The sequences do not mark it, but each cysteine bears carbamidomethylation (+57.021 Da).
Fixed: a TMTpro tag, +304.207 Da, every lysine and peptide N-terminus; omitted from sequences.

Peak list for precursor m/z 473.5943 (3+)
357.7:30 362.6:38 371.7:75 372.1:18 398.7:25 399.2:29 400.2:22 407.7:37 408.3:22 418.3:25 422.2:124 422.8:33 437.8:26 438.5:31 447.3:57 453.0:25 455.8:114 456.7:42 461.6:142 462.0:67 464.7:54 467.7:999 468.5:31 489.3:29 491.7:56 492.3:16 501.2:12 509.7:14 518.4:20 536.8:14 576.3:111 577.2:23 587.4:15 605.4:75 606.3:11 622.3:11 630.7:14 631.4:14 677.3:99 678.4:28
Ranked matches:
1. AAASHTSAAATR | 99%
Modifications: only the fixed ones
Molecular formula: C52[13C]7H100N18[15N]2O20
Calculated mass: 1417.7598 Da
Explained intensity: 61%
From protein: Protein acetyltransferase (KY5_7217, A0A291QLA6)
Observed mass: 1417.761 Da
Labelled peaks:
  418.3 y(4)
  489.3 y(5)
  576.3 y(6)
  677.3 y(7)
  447.3 b(2)
  518.4 b(3)
  605.4 b(4)
  422.2 b(6) 2+
  467.7 precursor-H2O 3+
  577.2 y(6) 13C
  606.3 b(4) 13C
  678.4 y(7) 13C

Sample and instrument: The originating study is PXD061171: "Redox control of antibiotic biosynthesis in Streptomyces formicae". Sample species: Streptomyces formicae. The sample: material: whole-cell biomass; medium: SFM agar; time: 5 days growth. Digest: trypsin. Which instrument and fragmentation? Orbitrap Eclipse and CID. Expect fragment mass errors of up to 0.5 m/z.